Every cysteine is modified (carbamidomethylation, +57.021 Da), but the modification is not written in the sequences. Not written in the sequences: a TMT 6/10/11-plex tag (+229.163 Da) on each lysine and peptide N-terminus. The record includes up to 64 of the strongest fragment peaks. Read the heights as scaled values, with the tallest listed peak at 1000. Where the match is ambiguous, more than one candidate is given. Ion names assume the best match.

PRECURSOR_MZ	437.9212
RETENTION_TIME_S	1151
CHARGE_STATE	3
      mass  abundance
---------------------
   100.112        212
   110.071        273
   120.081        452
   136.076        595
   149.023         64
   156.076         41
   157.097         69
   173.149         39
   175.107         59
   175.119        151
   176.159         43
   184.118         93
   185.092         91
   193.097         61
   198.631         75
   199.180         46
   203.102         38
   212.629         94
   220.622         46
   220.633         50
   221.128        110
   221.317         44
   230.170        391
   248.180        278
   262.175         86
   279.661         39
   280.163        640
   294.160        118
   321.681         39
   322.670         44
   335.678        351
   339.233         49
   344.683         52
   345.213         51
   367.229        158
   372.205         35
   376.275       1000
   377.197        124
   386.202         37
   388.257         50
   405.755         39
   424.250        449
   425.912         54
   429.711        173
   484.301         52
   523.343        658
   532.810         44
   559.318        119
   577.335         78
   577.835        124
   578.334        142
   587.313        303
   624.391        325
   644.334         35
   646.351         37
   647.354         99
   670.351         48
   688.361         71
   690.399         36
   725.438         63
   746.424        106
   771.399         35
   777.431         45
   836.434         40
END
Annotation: y(1) 376.28 | y(2) 523.34 | y(2)++ 262.18 | y(3) 624.39 | y(4) 725.44 | b(1) 367.23 | b(1)++ 184.12 | b(2) 424.25 | b(2)++ 212.63 | b(3) 587.31 | b(3)++ 294.16 | b(4) 688.36 | b(4)++ 344.68 | b(4)-H2O 670.35 | b(4)-H2O++ 335.68 | b(5)-H2O 771.40 | b(5)-H2O++ 386.20 | a(1) 339.23 | a(3) 559.32 | int TT-CO 175.11 | int TT-H2O 185.09 | int TT 203.10 | imm. H 110.07 | imm. F 120.08 | imm. Y 136.08 | tag ion 230.17
Candidates:
* HGYTTFK	very high, 99%
PTMs: only the fixed ones; Bond coverage: 6 of 6; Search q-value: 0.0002; Protein: Adenine DNA glycosylase (mutY, A0ABX6NHL4)

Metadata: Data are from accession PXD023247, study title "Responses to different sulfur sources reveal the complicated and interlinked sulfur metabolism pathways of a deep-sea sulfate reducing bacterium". Biological source: Oceanidesulfovibrio marinus. The protease here was trypsin. Setup: Q Exactive Plus, HCD.